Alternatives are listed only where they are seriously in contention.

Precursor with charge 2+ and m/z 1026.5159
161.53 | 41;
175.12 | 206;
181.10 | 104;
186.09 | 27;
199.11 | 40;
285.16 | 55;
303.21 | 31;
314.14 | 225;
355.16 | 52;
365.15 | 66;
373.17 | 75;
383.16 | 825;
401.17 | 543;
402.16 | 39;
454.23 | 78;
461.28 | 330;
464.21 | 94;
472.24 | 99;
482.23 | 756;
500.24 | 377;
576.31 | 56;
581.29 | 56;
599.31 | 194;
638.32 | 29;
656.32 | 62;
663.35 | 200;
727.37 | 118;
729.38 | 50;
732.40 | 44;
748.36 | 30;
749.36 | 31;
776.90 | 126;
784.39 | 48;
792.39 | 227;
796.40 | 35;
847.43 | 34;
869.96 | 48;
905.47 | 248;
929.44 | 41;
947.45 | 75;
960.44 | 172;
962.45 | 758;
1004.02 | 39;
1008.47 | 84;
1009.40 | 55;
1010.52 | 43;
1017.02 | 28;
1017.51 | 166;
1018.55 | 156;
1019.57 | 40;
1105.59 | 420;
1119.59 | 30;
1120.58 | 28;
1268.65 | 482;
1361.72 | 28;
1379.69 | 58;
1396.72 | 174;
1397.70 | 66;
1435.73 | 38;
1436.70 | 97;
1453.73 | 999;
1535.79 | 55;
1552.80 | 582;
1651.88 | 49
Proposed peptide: [Acetyl]-VGDSVVGQYSLLESDGTKR
Certainty: 85%
PTMs: acetylation on the N-terminus; Chemical formula: C87H142N24O33; Monoisotopic mass: 2051.0171 Da; Error: +0.1 ppm; Matched intensity: 81%; Bonds covered: 16 of 18; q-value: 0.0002; Organism: Bombyx mori
Matched peaks:
| m/z | ion |
|---|---|
| 175.12 | y1 |
| 303.21 | y2 |
| 461.28 | y4 |
| 576.31 | y5 |
| 663.35 | y6 |
| 792.39 | y7 |
| 905.47 | y8 |
| 1018.55 | y9 |
| 1105.59 | y10 |
| 1268.65 | y11 |
| 1396.72 | y12 |
| 1453.73 | y13 |
| 727.37 | y13++ |
| 1552.80 | y14 |
| 776.90 | y14++ |
| 1651.88 | y15 |
| 869.96 | y16++ |
| 199.11 | b2 |
| 314.14 | b3 |
| 401.17 | b4 |
| 500.24 | b5 |
| 599.31 | b6 |
| 656.32 | b7 |
| 784.39 | b8 |
| 947.45 | b9 |
| 1379.69 | y12-NH3 |
| 1435.73 | y13-H2O |
| 1436.70 | y13-NH3 |
| 1535.79 | y14-NH3 |
| 181.10 | b2-H2O |
| 383.16 | b4-H2O |
| 482.23 | b5-H2O |
| 581.29 | b6-H2O |
| 638.32 | b7-H2O |
| 929.44 | b9-H2O |
| 373.17 | a4 |
| 472.24 | a5 |
| 1017.51 | parent-H2O++ |
| 186.09 | GQ internal |
| 285.16 | VGQ internal |

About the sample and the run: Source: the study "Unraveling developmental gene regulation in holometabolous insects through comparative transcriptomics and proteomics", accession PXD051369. Sample species: Bombyx mori. Digest: trypsin. Spectra from Orbitrap Exploris 480, fragmentation method HCD.